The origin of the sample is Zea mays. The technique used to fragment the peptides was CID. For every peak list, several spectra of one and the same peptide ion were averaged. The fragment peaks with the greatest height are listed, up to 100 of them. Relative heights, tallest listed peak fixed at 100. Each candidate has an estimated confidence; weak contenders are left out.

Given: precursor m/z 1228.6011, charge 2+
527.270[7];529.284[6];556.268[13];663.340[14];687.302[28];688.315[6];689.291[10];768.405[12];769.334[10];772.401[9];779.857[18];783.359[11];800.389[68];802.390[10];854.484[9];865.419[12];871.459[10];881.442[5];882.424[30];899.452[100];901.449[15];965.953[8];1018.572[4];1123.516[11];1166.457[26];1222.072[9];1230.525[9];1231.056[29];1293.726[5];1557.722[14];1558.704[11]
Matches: {"NDNVLMIVPPSEPISTGC[Carbamidomethyl]QWAK": "weak"}
Annotated peaks: 1557.722: y14+, 556.268: b5+, 687.302: b6+, 800.389: b7+, 899.452: b8+, 783.359: b7-NH3+, 881.442: b8-H2O+, 882.424: b8-NH3+, 772.401: a7+, 871.459: a8+, 688.315: b6+ isotope, 1558.704: y14+ isotope